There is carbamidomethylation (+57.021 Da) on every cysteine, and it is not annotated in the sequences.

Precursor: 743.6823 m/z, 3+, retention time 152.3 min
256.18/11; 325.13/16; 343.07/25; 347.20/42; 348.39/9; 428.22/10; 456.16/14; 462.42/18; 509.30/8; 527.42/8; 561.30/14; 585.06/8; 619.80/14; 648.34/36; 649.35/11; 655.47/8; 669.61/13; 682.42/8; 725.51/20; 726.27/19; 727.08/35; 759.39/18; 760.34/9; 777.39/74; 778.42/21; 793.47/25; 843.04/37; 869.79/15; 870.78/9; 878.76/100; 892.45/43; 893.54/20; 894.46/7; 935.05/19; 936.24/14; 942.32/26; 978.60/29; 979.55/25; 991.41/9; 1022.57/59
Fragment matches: 347.20 [y3 +ATR]; 561.30 [y5 +VD]; 648.34 [y6 +S]; 777.39 [y7 +E]; 892.45 [y8 +D]; 991.41 [y9 +V]; 793.47 [y15²⁺]; 843.04 [y16²⁺ +V]; 878.76 [y17²⁺ +A]; 935.05 [y18²⁺ +I]; 978.60 [y19²⁺ +S]; 619.80 [b13²⁺]; 669.61 [b14²⁺ +V]; 727.08 [b15²⁺ +D]; 942.32 [b19²⁺]; 759.39 [y7-H2O]; 256.18 [b3-H2O]; 343.07 [b4-H2O]; 456.16 [b5-H2O]; 649.35 [y6 isotope]; 778.42 [y7 isotope]; 893.54 [y8 isotope]
Ranked matches:
- DASSIAVGEVISAVDESVDATR + a calcium ion in place of two protons (+37.947 Da) (site open) - 90%
Protein match: HTH-type transcriptional regulator IscR (iscR, P0AGL0); Position in protein: 70-91; Protein's organism: Escherichia coli

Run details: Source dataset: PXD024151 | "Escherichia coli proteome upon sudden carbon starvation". Species: Escherichia coli. Experimental condition: material: cells. The peptides result from digestion with trypsin. MS/MS on LTQ Orbitrap Elite, fragmentation by CID. Expect fragment mass errors of up to 0.5 m/z.